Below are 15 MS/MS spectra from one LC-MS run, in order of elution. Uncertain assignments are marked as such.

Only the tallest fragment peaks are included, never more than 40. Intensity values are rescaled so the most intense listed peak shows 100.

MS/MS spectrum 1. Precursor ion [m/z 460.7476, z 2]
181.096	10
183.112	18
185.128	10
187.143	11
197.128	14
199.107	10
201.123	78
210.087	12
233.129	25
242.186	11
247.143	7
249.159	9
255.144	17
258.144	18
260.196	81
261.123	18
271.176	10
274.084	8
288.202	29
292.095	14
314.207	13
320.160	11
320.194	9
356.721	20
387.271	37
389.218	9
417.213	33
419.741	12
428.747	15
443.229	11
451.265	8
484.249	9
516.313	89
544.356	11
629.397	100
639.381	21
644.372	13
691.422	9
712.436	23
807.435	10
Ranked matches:
* GSM(+15.99)LEVIR (confidence 99%)
Protein's organism: Chlorobaculum tepidum
Peak labels:
m/z 271.176: y2-NH3
m/z 274.084: b3-H2O
m/z 288.202: y2
m/z 292.095: b3
m/z 387.271: y3
m/z 428.747: parent-CH4SO++
m/z 516.313: y4
m/z 629.397: y5
m/z 712.436: y6-CH4SO

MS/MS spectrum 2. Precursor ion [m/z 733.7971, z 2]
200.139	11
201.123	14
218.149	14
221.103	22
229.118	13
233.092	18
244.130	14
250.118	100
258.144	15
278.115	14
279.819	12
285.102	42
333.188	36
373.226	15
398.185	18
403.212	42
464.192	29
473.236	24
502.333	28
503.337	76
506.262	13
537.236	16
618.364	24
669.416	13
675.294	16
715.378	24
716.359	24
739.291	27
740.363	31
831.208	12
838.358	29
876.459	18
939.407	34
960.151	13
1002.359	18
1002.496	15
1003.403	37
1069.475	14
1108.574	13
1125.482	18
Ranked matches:
* NYWTYSDM(+15.99)GDAK (confidence 90%)
Protein's organism: Chlorobaculum tepidum
Peak labels:
m/z 200.139: y2-H2O
m/z 201.123: y2-NH3
m/z 218.149: y2
m/z 250.118: a2
m/z 278.115: b2
m/z 464.192: b3
m/z 473.236: y5-CH4SO
m/z 537.236: y5
m/z 675.294: y7-CH4SO
m/z 739.291: y7
m/z 838.358: y8-CH4SO
m/z 939.407: y9-CH4SO
m/z 1003.403: y9
m/z 1125.482: y10-CH4SO

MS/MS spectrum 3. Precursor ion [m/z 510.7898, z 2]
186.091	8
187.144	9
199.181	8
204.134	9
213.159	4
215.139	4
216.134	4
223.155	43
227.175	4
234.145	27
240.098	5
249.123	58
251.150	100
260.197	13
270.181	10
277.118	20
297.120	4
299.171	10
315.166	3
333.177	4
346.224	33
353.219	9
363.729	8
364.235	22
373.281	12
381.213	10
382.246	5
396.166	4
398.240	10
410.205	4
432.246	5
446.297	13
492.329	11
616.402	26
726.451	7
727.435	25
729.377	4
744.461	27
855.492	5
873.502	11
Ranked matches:
* FEQGLVISK (confidence 99%)
Protein's organism: Chlorobaculum tepidum
Peak labels:
m/z 215.139: y4-NH3++
m/z 216.134: y2-H2O
m/z 234.145: y2
m/z 249.123: a2
m/z 270.181: internal GLV
m/z 277.118: b2
m/z 299.171: internal QGL
m/z 363.729: y7-H2O++
m/z 398.240: internal QGLV
m/z 446.297: y4
m/z 616.402: y6
m/z 726.451: y7-H2O
m/z 727.435: y7-NH3
m/z 744.461: y7
m/z 855.492: y8-H2O
m/z 873.502: y8

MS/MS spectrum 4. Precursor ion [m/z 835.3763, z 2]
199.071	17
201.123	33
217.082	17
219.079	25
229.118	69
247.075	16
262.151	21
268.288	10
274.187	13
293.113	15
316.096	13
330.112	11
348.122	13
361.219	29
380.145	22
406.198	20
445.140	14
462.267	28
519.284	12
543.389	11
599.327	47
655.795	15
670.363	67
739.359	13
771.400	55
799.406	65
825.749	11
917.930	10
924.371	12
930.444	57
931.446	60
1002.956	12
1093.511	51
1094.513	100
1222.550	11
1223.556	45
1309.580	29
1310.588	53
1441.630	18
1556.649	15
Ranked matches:
* IDMSEYMEAHTVSR selected as M+1 (confidence 90%)
Peak labels:
m/z 199.071: internal SE-H2O
m/z 201.123: a2
m/z 217.082: internal SE
m/z 219.079: internal MS
m/z 229.118: b2
m/z 247.075: internal DM
m/z 262.151: y2
m/z 293.113: internal EY
m/z 330.112: internal MSE-H2O
m/z 348.122: internal MSE
m/z 361.219: y3
m/z 380.145: internal SEY
m/z 462.267: y4
m/z 599.327: y5
m/z 670.363: y6
m/z 799.406: y7
m/z 930.444: y8
m/z 931.446: y8 13C
m/z 1093.511: y9
m/z 1094.513: y9 13C
m/z 1222.550: y10
m/z 1223.556: y10 13C
m/z 1309.580: y11
m/z 1310.588: y11 13C

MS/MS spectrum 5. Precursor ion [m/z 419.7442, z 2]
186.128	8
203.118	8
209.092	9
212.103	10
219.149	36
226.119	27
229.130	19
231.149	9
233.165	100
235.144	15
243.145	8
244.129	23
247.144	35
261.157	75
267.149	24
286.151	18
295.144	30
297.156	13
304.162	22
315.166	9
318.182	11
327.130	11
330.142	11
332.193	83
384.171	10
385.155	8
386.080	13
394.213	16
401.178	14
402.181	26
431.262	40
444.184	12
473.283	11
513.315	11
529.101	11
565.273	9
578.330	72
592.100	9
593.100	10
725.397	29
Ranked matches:
* IFFVANK (confidence 99%)
Protein's organism: Chlorobaculum tepidum
Peak labels:
m/z 219.149: internal FV-CO
m/z 233.165: a2
m/z 243.145: b2-H2O
m/z 244.129: y2-NH3
m/z 247.144: internal FV
m/z 261.157: b2
m/z 267.149: internal FF-CO
m/z 295.144: internal FF
m/z 315.166: y3-NH3
m/z 318.182: internal FVA
m/z 332.193: y3
m/z 394.213: internal FFV
m/z 431.262: y4
m/z 578.330: b5
m/z 725.397: y6

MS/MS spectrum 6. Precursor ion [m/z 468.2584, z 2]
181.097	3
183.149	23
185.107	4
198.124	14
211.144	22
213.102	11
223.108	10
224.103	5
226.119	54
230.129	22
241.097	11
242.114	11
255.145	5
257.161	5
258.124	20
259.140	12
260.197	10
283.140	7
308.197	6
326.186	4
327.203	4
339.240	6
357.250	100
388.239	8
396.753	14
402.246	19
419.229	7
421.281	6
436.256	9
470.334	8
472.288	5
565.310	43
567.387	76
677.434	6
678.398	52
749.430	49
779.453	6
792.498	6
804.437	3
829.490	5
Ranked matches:
* WALYGAVR (confidence 99%)
Protein's organism: Chlorobaculum tepidum
Peak labels:
m/z 230.129: a2
m/z 257.161: y2-NH3
m/z 258.124: b2
m/z 402.246: y4
m/z 565.310: y5
m/z 678.398: y6
m/z 749.430: y7

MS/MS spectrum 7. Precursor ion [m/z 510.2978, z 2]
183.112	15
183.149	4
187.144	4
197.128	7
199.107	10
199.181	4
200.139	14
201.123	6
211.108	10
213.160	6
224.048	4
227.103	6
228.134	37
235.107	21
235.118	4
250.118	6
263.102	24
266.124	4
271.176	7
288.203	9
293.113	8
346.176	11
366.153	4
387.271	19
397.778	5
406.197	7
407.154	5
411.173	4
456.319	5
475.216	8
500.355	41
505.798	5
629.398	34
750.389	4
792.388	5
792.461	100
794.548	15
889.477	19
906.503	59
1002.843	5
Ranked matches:
* INYEIVLR (confidence 99%)
Protein's organism: Chlorobaculum tepidum
Peak labels:
m/z 200.139: a2
m/z 211.108: b2-NH3
m/z 213.160: internal IV
m/z 228.134: b2
m/z 271.176: y2-NH3
m/z 288.203: y2
m/z 293.113: internal YE
m/z 387.271: y3
m/z 406.197: internal YEI
m/z 407.154: internal NYE
m/z 500.355: y4
m/z 629.398: y5
m/z 792.461: y6
m/z 889.477: y7-NH3
m/z 906.503: y7

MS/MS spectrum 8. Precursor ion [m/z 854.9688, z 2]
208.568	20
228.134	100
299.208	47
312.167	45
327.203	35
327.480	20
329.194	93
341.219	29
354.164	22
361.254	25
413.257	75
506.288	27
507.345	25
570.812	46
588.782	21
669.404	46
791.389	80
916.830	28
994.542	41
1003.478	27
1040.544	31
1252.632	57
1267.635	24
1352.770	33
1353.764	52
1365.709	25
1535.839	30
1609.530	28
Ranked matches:
* VGAVIEEADRLNIPGR (confidence 90%)
Protein's organism: Chlorobaculum tepidum
Peak labels:
m/z 228.134: b3
m/z 299.208: a4
m/z 312.167: y3-NH3
m/z 327.203: b4
m/z 329.194: y3
m/z 341.219: internal LNI
m/z 506.288: y9++
m/z 570.812: y10++
m/z 669.404: y6
m/z 994.542: y9-NH3
m/z 1040.544: b10
m/z 1252.632: y11-NH3
m/z 1365.709: y12-NH3

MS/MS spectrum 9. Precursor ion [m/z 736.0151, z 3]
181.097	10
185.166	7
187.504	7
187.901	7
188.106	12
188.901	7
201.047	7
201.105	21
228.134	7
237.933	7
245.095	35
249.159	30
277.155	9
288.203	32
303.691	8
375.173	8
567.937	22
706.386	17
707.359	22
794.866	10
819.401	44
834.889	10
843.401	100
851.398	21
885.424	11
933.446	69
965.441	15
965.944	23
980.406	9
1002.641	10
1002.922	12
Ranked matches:
* LYPM(+15.99)PMTSYERDEVFVGR (confidence 55%)
* LYPMPM(+15.99)TSYERDEVFVGR (confidence 5%)
Peak labels (best match):
m/z 249.159: a2
m/z 277.155: b2
m/z 706.386: y6
m/z 794.866: y13++
m/z 834.889: y14-NH3++
m/z 843.401: y14++
m/z 933.446: y16-CH4SO++
m/z 965.441: y16++
m/z 965.944: y16++ 13C

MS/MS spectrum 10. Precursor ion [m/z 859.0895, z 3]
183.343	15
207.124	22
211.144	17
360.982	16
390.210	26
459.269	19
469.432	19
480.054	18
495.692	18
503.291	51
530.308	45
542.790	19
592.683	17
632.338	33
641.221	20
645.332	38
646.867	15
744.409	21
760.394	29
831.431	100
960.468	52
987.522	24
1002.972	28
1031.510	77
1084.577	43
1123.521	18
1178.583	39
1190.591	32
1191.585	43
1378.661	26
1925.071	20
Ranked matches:
* SDSQGIEVKVDGEFPGVSVDAGGGLR (confidence 90%)
Protein's organism: Chlorobaculum tepidum
Peak labels:
m/z 459.269: y5
m/z 530.308: y6
m/z 542.790: y12++
m/z 645.332: y7
m/z 744.409: y8
m/z 831.431: y9
m/z 987.522: y11
m/z 1084.577: y12
m/z 1178.583: y24-NH3++
Probable second peptide in the scan: LDIPHPEYGTATTFAEAQEITNR (3+), giving y3 390.210, y4 503.291, y5 632.338, y6 760.394, y9 1031.510

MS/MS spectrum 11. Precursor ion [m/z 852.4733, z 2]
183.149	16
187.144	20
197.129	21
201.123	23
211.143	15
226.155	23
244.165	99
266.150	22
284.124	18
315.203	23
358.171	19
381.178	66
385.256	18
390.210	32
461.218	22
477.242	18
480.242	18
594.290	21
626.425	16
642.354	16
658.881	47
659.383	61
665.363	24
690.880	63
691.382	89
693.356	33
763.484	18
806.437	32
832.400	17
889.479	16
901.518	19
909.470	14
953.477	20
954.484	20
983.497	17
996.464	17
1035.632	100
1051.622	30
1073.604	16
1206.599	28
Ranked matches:
* (-17.03)-QIVPPADVNVIM(+15.99)IAPK (confidence 90%)
Protein's organism: Chlorobaculum tepidum
Peak labels:
m/z 197.129: a2
m/z 226.155: y2-H2O
m/z 244.165: y2
m/z 266.150: internal PPA
m/z 284.124: internal PAD
m/z 315.203: y3
m/z 381.178: internal PPAD
m/z 480.242: internal PPADV
m/z 594.290: internal PPADVN
m/z 642.354: y12++
m/z 658.881: y13-CH4SO++
m/z 659.383: y13-CH4SO++ 13C
m/z 690.880: y13++
m/z 691.382: y13++ 13C
m/z 901.518: y8

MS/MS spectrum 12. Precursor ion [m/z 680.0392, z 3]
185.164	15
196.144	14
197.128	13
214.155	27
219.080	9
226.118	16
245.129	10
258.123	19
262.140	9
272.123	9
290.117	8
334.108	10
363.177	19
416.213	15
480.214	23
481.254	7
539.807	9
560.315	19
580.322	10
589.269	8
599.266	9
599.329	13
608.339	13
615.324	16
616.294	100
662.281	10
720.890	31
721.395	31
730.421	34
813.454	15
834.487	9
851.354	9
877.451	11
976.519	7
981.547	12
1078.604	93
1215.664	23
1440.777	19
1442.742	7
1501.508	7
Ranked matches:
* QIAWVPQHPFLFNATIR (confidence 90%)
Protein's organism: Chlorobaculum tepidum
Peak labels:
m/z 197.128: internal VP
m/z 214.155: a2
m/z 226.118: internal PQ
m/z 245.129: internal PF
m/z 258.123: internal AW
m/z 363.177: internal PQH
m/z 481.254: b4-H2O
m/z 539.807: y9++
m/z 580.322: b5-H2O
m/z 599.329: y10-H2O++
m/z 608.339: y10++
m/z 720.890: y12++
m/z 721.395: y6
m/z 834.487: y7
m/z 981.547: y8
m/z 1078.604: y9
m/z 1215.664: y10
m/z 1440.777: y12
Probable second peptide in the scan: AM(+15.99)AFLADDFYM(+15.99)GLSQAVR (3+), giving b2 219.080, b3 290.117, y5 560.315, y7 730.421, y8 877.451

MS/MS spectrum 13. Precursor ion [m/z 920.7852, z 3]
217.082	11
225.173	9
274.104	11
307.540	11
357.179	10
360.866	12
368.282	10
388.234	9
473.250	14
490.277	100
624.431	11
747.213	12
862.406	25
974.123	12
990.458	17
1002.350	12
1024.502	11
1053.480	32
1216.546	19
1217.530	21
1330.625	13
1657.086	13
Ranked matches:
* YGFHGLSYQYILSQLQAEGDPFAR (confidence 60%)
Peak labels:
m/z 473.250: y4-NH3
m/z 490.277: y4
m/z 862.406: y8
m/z 990.458: y9
m/z 1053.480: b9
m/z 1216.546: b10

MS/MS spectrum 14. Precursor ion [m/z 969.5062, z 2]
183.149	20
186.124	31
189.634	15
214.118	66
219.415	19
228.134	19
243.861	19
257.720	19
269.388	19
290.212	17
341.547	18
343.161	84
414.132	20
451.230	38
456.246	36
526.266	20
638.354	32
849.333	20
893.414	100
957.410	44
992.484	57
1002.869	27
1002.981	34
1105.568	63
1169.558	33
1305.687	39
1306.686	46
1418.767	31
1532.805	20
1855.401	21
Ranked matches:
* NVEIISILVPFM(+15.99)DFER (confidence 90%)
Protein's organism: Chlorobaculum tepidum
Peak labels:
m/z 186.124: a2
m/z 214.118: b2
m/z 343.161: b3
m/z 451.230: y3
m/z 456.246: b4
m/z 638.354: b6-H2O
m/z 893.414: y7-CH4SO
m/z 957.410: y7
m/z 992.484: y8-CH4SO
m/z 1105.568: y9-CH4SO
m/z 1169.558: y9
m/z 1305.687: y11-CH4SO
m/z 1306.686: y11-CH4SO 13C
m/z 1418.767: y12-CH4SO

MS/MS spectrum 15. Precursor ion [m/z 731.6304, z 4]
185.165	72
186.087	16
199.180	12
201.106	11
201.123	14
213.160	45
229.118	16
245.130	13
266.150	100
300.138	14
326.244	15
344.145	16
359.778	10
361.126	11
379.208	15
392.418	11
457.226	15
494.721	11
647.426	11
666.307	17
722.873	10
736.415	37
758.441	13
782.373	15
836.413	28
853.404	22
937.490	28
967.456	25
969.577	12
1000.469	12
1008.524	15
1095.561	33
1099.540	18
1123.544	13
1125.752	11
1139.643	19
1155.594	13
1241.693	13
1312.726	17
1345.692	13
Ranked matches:
* TAAFYNVAHVLSAPMAALSANSPFLFGR (confidence 60%)
Peak labels:
m/z 379.208: y3
m/z 736.415: y6
m/z 937.490: y8
m/z 1008.524: y9
m/z 1095.561: y10
m/z 1345.692: b13

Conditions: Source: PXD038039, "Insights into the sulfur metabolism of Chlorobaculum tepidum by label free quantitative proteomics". The sample is from Chlorobaculum tepidum TLS. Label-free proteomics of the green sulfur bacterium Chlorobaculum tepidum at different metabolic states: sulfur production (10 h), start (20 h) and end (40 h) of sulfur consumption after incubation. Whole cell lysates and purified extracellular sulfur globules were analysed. Enzyme used for proteolysis: trypsin. The fragments were produced by HCD.